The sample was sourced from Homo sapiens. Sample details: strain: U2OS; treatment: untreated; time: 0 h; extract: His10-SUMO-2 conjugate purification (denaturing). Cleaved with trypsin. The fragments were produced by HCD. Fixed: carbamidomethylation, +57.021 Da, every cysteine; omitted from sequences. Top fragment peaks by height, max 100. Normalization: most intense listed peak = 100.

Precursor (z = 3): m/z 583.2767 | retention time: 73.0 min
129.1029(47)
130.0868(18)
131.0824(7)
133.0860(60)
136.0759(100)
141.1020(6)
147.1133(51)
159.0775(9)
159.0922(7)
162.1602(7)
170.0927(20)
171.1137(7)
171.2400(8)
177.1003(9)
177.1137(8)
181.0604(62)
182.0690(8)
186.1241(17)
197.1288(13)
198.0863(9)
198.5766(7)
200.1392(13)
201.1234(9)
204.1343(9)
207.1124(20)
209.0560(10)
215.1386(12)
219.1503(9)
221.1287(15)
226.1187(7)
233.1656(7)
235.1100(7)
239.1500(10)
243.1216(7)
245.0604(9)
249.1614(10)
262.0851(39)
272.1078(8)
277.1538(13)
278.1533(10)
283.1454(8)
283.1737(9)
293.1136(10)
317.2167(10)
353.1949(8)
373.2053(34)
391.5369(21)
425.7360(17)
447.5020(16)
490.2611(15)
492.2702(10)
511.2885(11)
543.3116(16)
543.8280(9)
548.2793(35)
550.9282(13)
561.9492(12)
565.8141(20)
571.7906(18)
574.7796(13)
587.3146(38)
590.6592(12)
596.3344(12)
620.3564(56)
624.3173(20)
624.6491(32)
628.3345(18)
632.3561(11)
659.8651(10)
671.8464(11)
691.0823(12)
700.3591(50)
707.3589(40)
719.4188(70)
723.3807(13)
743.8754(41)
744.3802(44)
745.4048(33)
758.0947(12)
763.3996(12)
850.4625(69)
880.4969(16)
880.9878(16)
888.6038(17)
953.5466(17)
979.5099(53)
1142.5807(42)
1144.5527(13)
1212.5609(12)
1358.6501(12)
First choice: NM[+15.9949]SGSLYEMVSRVMK 99%
Formula: C72H122N20O24S3 | From protein: FACT complex subunit SSRP1 (SSRP1, Q08945) | Location: 305-319 | Species: Homo sapiens
Fragment assignments: Y immonium at 136.0759, y(6) at 719.4188, y(7) at 850.4625, y(5) at 620.3564, y(8) at 979.5099, y(1) at 147.1133, y(12)^2+ at 700.3591, y(1)-H2O at 129.1029, y(13)^2+ isotope at 744.3802, y(9) at 1142.5807, y(13)^2+ at 743.8754, b(2) at 262.0851, y(9)^2+ at 571.7906, y(1)-NH3 at 130.0868, y(10)^2+ at 628.3345, y(7)^2+ at 425.7360, y(8)^2+ at 490.2611, precursor-CH4SO^3+ at 561.9492, y(11)^2+ at 671.8464, y(2) at 278.1533, b(2)-NH3 at 245.0604, b(2)-CH4SO at 198.0863